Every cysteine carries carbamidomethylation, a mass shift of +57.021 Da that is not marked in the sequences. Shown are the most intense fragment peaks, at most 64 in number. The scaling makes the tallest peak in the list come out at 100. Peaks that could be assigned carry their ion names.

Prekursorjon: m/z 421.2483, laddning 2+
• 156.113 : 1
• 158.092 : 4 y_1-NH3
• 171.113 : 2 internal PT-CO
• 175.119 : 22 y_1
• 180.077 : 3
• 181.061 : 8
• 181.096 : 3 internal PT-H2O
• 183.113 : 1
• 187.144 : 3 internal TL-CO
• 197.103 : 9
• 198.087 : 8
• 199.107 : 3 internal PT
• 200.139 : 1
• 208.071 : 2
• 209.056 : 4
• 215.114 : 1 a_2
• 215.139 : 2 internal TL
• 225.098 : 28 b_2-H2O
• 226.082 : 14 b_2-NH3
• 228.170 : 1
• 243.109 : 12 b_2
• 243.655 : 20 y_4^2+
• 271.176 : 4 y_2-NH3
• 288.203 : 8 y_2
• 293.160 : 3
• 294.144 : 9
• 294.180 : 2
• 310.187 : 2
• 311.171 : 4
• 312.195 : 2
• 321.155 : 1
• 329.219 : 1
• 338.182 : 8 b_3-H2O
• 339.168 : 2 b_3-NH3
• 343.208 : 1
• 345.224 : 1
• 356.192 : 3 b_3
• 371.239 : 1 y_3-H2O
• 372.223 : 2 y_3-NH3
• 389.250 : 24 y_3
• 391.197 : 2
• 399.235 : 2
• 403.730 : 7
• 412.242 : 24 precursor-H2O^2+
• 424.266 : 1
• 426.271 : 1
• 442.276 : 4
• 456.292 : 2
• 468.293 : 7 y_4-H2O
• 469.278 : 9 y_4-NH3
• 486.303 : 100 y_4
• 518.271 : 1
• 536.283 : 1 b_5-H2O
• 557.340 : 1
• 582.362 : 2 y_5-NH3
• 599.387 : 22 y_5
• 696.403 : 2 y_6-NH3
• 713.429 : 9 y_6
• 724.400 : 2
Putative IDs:
1) QNLPTLR [99%]
Modifications: none; Elemental formula: C36H64N12O11; Calculated monoisotopic mass: 840.4818 Da; Precursor error: +0.4 ppm; Bond coverage: 6 of 6; Taxon: Ruegeria pomeroyi; Measured neutral mass: 840.482 Da; Residues the ladder does not order: none

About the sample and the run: The study's record names Alteromonas macleodii and Ruegeria pomeroyi DSS-3. The protease used was trypsin. The instrument in this experiment was Orbitrap Fusion.